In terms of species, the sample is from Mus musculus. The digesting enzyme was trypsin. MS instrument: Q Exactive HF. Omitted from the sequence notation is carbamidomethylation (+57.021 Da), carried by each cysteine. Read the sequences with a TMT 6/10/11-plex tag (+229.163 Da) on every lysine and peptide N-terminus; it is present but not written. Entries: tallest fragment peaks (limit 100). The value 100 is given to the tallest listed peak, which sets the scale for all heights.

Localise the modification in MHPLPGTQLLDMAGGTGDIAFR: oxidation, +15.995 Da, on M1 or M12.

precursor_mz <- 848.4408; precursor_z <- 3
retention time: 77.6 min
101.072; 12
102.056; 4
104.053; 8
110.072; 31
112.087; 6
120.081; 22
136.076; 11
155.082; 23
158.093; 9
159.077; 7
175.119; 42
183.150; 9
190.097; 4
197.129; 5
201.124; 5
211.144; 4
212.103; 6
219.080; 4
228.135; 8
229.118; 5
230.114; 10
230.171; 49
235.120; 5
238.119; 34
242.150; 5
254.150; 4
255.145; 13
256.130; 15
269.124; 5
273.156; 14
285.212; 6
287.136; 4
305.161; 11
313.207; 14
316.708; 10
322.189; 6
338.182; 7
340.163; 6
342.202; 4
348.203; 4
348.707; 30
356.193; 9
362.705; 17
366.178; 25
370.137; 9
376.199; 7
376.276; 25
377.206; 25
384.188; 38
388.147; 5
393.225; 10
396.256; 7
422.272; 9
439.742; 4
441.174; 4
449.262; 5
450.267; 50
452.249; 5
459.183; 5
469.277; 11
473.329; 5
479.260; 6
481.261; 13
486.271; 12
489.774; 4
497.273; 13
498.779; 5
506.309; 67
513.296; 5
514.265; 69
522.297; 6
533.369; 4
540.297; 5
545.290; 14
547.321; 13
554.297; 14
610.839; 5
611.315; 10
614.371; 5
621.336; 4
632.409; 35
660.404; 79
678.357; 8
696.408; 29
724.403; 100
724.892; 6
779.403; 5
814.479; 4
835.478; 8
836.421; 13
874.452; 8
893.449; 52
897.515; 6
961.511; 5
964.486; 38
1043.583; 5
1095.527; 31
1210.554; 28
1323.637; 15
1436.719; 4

The peptide is M[Oxidation]HPLPGTQLLDMAGGTGDIAFR; the site is M1. A modification at M1 accounts for b2 at 514.265, b4 at 724.403 and y11 at 1095.527, whereas one at M12 does not.

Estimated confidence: high
Explained peaks: b4 724.403; b4-CH4SO 660.404; b2 514.265; y4 506.309; y9 893.449; b2-CH4SO 450.267; tag ion 230.171; y1 175.119; y10 964.486; int PGTQ 384.188; int PGT-H2O 238.119; imm H 110.072; y11 1095.527; a4 696.408; y12 1210.554; b1 377.206; int PG 155.082; imm F 120.081; b4^2 362.705; int PGT 256.130; y13 1323.637; b8-H2O^2 545.290; b8^2 554.297; b7-H2O^2 481.261; int PGTQL 497.273; b3-CH4SO 547.321; y8 836.421; imm Q 101.072; a2 486.271; y2-NH3 305.161; int TQ 230.114; b3 611.315; y3 393.225; y1-NH3 158.093; int PL-CO 183.150; y6 678.357; imm M 104.053; int GT 159.077; y3-NH3 376.199; int TQ-H2O 212.103; y2 322.189; b11^2 724.892; imm R-NH3 112.087; int HP 235.120; b9^2 610.839; int LD 229.118; b8-CH4SO 1043.583; int GTQ-H2O 269.124; b7-H2O 961.511; int QL 242.150; y7 779.403; int LD-CO 201.124; y5 621.336; int GTQ 287.136; int LLD 342.202; int PL 211.144; y14 1436.719; int HPL 348.203; b6-CH4SO 814.479; b6^2 439.742